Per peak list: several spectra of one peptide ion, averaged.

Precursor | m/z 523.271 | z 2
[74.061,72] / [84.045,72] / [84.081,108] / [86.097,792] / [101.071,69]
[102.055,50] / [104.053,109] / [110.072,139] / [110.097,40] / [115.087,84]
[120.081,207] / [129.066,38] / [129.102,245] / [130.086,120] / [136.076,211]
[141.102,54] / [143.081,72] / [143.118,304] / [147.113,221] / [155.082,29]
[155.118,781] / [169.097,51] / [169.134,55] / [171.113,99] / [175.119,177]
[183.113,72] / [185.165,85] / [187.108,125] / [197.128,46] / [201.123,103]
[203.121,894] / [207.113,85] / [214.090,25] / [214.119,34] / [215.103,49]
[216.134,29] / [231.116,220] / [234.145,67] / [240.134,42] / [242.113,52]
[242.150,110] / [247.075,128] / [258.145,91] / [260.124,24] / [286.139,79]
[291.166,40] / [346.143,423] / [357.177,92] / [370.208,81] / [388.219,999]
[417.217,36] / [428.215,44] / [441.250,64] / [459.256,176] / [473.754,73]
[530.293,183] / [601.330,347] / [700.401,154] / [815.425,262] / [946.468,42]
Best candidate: VMDVAAAPGSK 99%
Modified residues: none | Chemical formula: C44H76N12O15S | Matched intensity: 65% | Cleavages seen: 10 of 10 | From protein: Ribosomal RNA small subunit methyltransferase F (rsmF, P76273) | Position in protein: 121-131 | Organism: Escherichia coli
Annotation:
[74.061,72] ? / [84.045,72] ? / [84.081,108] immonium K-NH3 / [86.097,792] ? / [101.071,69] ?
[102.055,50] ? / [104.053,109] immonium M / [110.072,139] ? / [110.097,40] ? / [115.087,84] int. AA-CO
[120.081,207] ? / [129.066,38] ? / [129.102,245] y1-H2O / [130.086,120] y1-NH3 / [136.076,211] ?
[141.102,54] int. AP-CO / [143.081,72] int. AA / [143.118,304] int. VA-CO / [147.113,221] y1 / [155.082,29] int. PG
[155.118,781] ? / [169.097,51] int. AP / [169.134,55] ? / [171.113,99] int. VA / [175.119,177] ?
[183.113,72] ? / [185.165,85] ? / [187.108,125] int. DV-CO / [197.128,46] ? / [201.123,103] ?
[203.121,894] a2 / [207.113,85] ? / [214.090,25] ? / [214.119,34] int. AAA / [215.103,49] int. DV
[216.134,29] y2-H2O / [231.116,220] b2 / [234.145,67] y2 / [240.134,42] int. AAP / [242.113,52] int. PGS
[242.150,110] int. VAA / [247.075,128] int. MD / [258.145,91] ? / [260.124,24] ? / [286.139,79] int. DVA
[291.166,40] y3 / [346.143,423] b3 / [357.177,92] int. DVAA / [370.208,81] y4-H2O / [388.219,999] y4
[417.217,36] ? / [428.215,44] ? / [441.250,64] y5-H2O / [459.256,176] y5 / [473.754,73] ?
[530.293,183] y6 / [601.330,347] y7 / [700.401,154] y8 / [815.425,262] y9 / [946.468,42] y10

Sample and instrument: Species of origin: Escherichia coli. Fragmented by HCD.